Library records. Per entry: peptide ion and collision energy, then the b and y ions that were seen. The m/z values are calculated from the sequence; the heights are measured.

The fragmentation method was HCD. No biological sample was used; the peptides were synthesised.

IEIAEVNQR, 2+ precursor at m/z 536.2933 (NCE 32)
175.119	6 y1
243.134	100 b2
303.178	2 y2
356.218	10 b3
358.688	1 y6++
415.230	3 y7++
417.220	14 y3
427.255	2 b4
516.289	29 y4
645.331	45 y5
716.369	94 y6
829.453	100 y7
958.495	23 y8

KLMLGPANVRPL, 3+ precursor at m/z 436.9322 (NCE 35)
132.102	8 y1
229.155	22 y2
242.186	3 b2
272.170	3 b5++
335.206	1 y6++
373.227	13 b3
383.732	11 y7++
385.256	27 y3
412.243	4 y8++
484.324	33 y4
486.311	6 b4
543.332	100 b5
598.367	75 y5
669.404	38 y6
711.422	6 b7
766.457	4 y7
823.478	3 y8
825.465	2 b8

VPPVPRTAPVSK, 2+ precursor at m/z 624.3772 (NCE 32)
147.113	6 y1
197.128	16 b2
234.145	10 y2
294.181	5 b3
393.250	2 b4
428.256	1 y8++
430.266	2 y4
458.274	3 b9++
526.317	13 y10++
574.843	100 y11++
818.488	3 b8
855.505	10 y8
915.541	3 b9
954.573	3 y9
1014.609	4 b10
1051.626	53 y10
1101.641	2 b11
1148.679	3 y11

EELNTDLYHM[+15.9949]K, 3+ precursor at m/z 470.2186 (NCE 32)
147.113	19 y1
259.092	28 b2
294.148	87 y2
297.639	10 y4++
354.181	35 y5++
372.177	3 b3
411.694	29 y6++
431.207	100 y3
462.218	79 y7++
519.240	69 y8++
558.254	8 b9++
575.782	22 y9++
587.267	1 b5
594.270	95 y4
707.354	60 y5
822.381	68 y6
923.429	35 y7
1037.472	13 y8

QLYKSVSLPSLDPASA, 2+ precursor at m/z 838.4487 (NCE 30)
177.087	10 y2
345.177	100 y4
405.213	10 b3
460.204	17 y5
620.340	4 b5
666.364	4 b12++
719.409	9 b6
757.373	53 y8
806.441	10 b7
870.457	6 y9
919.525	47 b8
1103.609	6 b10
1216.694	11 b11
1331.721	39 b12

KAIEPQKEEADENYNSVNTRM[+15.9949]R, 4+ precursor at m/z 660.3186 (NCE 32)
175.119	11 y1
200.139	16 b2
313.223	18 b3
396.711	2 y6++
440.227	5 y7++
442.266	36 b4
462.761	12 b8++
497.248	7 y8++
527.282	7 b9++
539.319	5 b5
562.801	4 b10++
578.780	14 y9++
620.314	9 b11++
635.802	27 y10++
657.966	18 y16+++
667.377	27 b6
700.323	46 y11++
700.652	11 y17+++
733.003	100 y18+++
741.857	4 b13++
757.836	36 y12++
776.017	11 y19+++
793.355	50 y13++
813.712	18 y20+++
837.391	46 y21+++
857.876	54 y14++
922.397	46 y15++
986.445	23 y16++
1050.474	4 y17++
1099.001	14 y18++

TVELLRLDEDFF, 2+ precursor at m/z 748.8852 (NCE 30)
166.086	44 y1
201.123	61 b2
313.155	32 y2
330.166	25 b3
443.250	12 b4
535.298	3 b9++
592.812	4 b10++
666.346	5 b11++
712.435	13 b6
825.519	7 b7
940.546	15 b8
1054.520	17 y8
1069.589	12 b9
1167.604	18 y9
1184.616	100 b10
1296.647	53 y10
1331.684	22 b11

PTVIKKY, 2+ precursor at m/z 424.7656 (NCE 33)
182.081	55 y1
199.108	59 b2
298.176	41 b3
310.176	100 y2
334.229	16 b6++
376.239	11 y6++
411.260	11 b4
438.271	67 y3
551.355	39 y4
650.424	41 y5
751.471	68 y6

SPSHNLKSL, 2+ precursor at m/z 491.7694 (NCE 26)
110.071	1 imm(H)
132.102	12 y1
185.092	22 b2
219.134	100 y2
272.124	5 b3
347.229	18 y3
356.211	13 y6++
382.706	48 b7++
399.727	48 y7++
409.183	14 b4
426.222	90 b8++
448.253	64 y8++
460.313	5 y4
523.226	19 b5
574.356	17 y5
636.310	74 b6
711.415	22 y6
764.405	72 b7
798.447	33 y7
851.437	4 b8
895.500	2 y8